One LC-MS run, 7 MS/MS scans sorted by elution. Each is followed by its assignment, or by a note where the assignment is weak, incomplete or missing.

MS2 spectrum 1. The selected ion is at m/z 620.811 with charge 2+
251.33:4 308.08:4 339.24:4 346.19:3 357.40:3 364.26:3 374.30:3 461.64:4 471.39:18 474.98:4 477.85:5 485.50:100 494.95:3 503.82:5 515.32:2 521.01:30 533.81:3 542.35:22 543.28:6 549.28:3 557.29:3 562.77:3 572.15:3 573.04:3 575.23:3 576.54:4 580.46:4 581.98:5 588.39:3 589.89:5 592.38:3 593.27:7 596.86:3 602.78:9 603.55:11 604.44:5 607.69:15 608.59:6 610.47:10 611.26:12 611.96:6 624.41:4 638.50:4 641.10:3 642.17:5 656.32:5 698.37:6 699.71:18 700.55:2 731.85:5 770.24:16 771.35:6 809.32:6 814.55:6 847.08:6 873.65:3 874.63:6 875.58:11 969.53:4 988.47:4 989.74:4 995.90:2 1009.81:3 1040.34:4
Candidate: AEAPC[+71.0371]GVAPQAR
Estimated probability: 90%
Taxon: Homo sapiens
Observed mass: 1239.607 Da
Peaks accounted for: y3 at 374.30; y4 at 471.39; y9(2+) at 485.50; a5 at 515.32; y10(2+) at 521.01; y5 at 542.35; y6-NH3 at 624.41; y7 at 698.37; b8 at 770.24; b8 13C at 771.35; y9 at 969.53

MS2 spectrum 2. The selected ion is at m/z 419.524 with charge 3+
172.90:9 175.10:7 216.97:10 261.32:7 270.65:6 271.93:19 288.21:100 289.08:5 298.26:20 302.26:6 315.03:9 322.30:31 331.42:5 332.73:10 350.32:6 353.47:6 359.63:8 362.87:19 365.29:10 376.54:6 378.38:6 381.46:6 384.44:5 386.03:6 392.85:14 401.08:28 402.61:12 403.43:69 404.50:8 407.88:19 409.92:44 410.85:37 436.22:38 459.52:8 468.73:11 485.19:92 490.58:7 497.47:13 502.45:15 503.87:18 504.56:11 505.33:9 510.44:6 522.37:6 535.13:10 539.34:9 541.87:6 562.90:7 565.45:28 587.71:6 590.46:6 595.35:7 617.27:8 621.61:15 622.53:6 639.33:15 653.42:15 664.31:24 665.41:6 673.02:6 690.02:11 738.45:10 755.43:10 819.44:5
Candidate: no confident match
Observed mass: 1255.550 Da

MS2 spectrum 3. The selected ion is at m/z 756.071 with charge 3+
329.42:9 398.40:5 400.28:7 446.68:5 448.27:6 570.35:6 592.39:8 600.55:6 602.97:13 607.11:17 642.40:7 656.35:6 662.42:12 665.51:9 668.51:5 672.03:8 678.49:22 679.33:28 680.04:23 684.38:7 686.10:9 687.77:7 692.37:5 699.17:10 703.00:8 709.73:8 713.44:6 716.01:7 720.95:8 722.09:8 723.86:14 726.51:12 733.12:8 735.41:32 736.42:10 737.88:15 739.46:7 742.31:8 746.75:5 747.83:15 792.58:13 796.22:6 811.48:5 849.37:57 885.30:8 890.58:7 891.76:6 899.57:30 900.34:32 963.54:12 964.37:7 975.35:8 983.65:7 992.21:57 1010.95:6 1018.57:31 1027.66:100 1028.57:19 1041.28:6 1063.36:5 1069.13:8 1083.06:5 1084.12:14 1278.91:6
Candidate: no peptide assigned
Observed mass: 2265.191 Da

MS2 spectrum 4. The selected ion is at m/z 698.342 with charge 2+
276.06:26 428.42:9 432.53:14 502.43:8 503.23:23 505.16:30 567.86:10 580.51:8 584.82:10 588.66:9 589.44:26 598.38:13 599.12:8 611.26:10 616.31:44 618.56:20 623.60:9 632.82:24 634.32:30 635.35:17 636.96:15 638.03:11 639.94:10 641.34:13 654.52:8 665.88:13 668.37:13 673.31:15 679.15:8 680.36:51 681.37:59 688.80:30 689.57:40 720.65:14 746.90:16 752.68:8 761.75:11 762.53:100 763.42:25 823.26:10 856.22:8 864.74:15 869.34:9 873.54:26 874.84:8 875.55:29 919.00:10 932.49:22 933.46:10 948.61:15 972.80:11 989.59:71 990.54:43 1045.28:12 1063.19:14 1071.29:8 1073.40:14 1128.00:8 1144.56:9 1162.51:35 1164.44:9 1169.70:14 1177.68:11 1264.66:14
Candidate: MSGMGGLGSLGDVSK
Estimated probability: 99%
Molecular formula: C56H98N16O21S2
Monoisotopic mass: 1394.6534 Da
Taxon: Homo sapiens
Observed mass: 1394.669 Da
Order not shown by the fragments: G8-S9, D12-V13, S14-K15
Peaks accounted for: b3 at 276.06; b6-H2O at 503.23; y5 at 505.16; y13(2+) at 589.44; b7-H2O at 616.31; y6 at 618.56; y14(2+) at 632.82; b7 at 634.32; b7 13C at 635.35; b8-H2O at 673.31; precursor-H2O(2+) at 689.57; y8 at 762.53; y8 13C at 763.42; b10-H2O at 873.54; y9 at 875.55; y10 at 932.49; y10 13C at 933.46; b11 at 948.61; y11 at 989.59; y11 13C at 990.54; b13-H2O at 1144.56; b13 at 1162.51; y13 at 1177.68; y14 at 1264.66

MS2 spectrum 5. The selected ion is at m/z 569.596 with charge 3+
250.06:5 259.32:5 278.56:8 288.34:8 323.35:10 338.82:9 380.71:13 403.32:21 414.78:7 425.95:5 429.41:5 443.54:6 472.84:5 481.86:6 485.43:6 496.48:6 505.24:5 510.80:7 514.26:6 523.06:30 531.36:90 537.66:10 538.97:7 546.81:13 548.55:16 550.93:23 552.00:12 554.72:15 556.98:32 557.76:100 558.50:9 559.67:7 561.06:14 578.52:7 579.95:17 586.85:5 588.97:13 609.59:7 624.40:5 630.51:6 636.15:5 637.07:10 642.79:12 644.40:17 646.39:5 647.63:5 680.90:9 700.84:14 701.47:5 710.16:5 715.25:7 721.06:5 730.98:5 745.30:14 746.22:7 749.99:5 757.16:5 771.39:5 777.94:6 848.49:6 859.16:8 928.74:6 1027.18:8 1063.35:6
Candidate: none found
Observed mass: 1705.766 Da

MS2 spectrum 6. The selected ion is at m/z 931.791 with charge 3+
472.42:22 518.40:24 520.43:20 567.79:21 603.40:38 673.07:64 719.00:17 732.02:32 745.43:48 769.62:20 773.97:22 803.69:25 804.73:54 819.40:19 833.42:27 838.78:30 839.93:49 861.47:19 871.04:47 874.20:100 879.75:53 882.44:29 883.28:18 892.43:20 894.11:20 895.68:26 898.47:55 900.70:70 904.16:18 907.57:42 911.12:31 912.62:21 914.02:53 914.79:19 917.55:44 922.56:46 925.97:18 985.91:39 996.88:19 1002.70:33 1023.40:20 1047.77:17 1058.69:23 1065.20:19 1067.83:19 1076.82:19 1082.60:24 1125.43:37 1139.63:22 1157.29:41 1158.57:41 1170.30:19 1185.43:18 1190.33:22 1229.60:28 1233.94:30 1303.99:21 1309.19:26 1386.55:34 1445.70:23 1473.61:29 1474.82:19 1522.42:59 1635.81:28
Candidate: C[+71.0371]SAGSQKAGSGEGP[+15.9949]GKAGSEGLQQVVGMK isolated at M+1
Estimated probability: 25%
Not ruled out: C[+71.0371]SAGSQKAGSGEGPGKAGSEGLQQVVGM[+15.9949]K isolated at M+1 (prob. 10%)
Observed mass: 2792.351 Da (M+1 peak)
Peaks accounted for under the best match: b12(2+) at 567.79; b9 at 861.47; b20(2+) at 917.55; b22(2+) at 1002.70; y24(2+) at 1158.57; b26(2+) at 1229.60

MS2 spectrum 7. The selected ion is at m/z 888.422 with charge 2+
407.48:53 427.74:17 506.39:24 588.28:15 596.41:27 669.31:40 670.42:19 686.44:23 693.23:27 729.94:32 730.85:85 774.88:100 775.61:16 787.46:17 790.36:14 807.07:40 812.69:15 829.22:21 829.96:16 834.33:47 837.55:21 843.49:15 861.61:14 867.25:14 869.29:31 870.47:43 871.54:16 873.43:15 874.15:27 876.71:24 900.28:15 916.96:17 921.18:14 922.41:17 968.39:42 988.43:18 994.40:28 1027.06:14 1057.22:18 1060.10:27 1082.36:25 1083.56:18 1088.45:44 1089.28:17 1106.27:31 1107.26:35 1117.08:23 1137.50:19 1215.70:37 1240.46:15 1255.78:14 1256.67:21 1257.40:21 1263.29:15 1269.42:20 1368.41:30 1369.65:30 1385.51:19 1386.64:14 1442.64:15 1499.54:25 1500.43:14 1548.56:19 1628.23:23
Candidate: LLYEC[+71.0371]NPMAYVMEK isolated at M+1
Estimated probability: 90%
Taxon: Homo sapiens
Observed mass: 1774.829 Da (M+1 peak)
Peaks accounted for: y4 at 506.39; y5 at 669.31; y5 13C at 670.42; b5 at 693.23; y12(2+) at 774.88; b6-NH3 at 790.36; b6 at 807.07; y8 at 968.39; y9 at 1082.36; y9 13C at 1083.56; b9-H2O at 1088.45; b9-H2O 13C at 1089.28; b9 at 1106.27; y10 at 1256.67; b10 at 1269.42; b11 or y11-NH3 at 1368.41; y11 at 1385.51; y11 13C at 1386.64; b12 at 1499.54; b12 13C at 1500.43; y12 at 1548.56

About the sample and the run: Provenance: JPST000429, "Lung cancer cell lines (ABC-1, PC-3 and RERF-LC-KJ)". The biological material was derived from Homo sapiens. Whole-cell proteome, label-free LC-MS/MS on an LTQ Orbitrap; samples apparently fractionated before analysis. Protein cleavage by trypsin. Instrument: LTQ Orbitrap (fragmentation by CID). Low-resolution MS/MS; allow 0.5 m/z on fragment masses.